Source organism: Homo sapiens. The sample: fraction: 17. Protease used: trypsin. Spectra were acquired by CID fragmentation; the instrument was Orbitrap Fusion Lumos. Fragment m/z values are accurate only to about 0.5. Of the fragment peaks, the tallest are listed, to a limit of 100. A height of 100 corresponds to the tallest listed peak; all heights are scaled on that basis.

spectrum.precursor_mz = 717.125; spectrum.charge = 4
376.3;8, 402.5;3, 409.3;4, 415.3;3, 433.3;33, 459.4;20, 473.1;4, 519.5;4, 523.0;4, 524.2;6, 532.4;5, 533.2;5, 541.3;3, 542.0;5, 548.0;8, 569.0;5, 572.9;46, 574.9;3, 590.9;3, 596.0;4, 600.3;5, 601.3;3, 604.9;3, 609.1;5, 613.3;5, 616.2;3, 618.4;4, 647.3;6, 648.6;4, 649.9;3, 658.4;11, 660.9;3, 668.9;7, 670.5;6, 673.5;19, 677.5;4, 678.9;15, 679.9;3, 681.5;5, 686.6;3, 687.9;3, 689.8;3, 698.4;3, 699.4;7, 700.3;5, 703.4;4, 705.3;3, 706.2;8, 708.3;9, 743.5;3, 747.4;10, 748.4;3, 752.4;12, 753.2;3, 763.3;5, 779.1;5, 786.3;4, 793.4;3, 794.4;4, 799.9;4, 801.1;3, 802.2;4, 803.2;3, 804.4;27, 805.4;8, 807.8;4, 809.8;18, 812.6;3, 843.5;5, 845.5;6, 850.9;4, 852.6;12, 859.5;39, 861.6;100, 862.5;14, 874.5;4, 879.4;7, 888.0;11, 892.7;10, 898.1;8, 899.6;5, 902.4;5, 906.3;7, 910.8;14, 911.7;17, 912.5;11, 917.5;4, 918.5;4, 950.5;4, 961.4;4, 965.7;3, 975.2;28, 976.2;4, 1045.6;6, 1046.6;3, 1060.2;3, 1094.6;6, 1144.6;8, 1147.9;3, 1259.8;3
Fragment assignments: 409.3 (y(3) +YAR); 752.4 (y(6) +NTQ); 861.6 (y(16)^2); 910.8 (y(17)^2 +V); 975.2 (y(18)^2 +Q); 747.4 (b(5)); 804.4 (b(6) +G); 917.5 (b(7) +L); 459.4 (b(7)^2); 1045.6 (b(8) +Q); 1144.6 (b(9) +V); 572.9 (b(9)^2); 892.7 (b(16)^2); 852.6 (y(16)-18^2); 748.4 (b(5) iso1); 805.4 (b(6) iso1); 1046.6 (b(8) iso1)
Assignment: (+229.16)-ELGAFGLQVPSELGGVGLC(+57.02)NTQYAR
Confidence: 99%
PTMs: a TMT 6/10/11-plex tag on the N-terminus and carbamidomethylation on C19
Chemical formula: C123[13C]4H202N33[15N]O39S
Monoisotopic mass: 2864.4694 Da
Matched intensity: 38%
Backbone bonds with an ion: 8 of 24
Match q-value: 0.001
Protein's organism: Homo sapiens
Measured neutral mass: 2864.471 Da
Order not fixed by the main ion series: E1-F5, P10-V16, G17-C19, N20-Q22, Y23-R25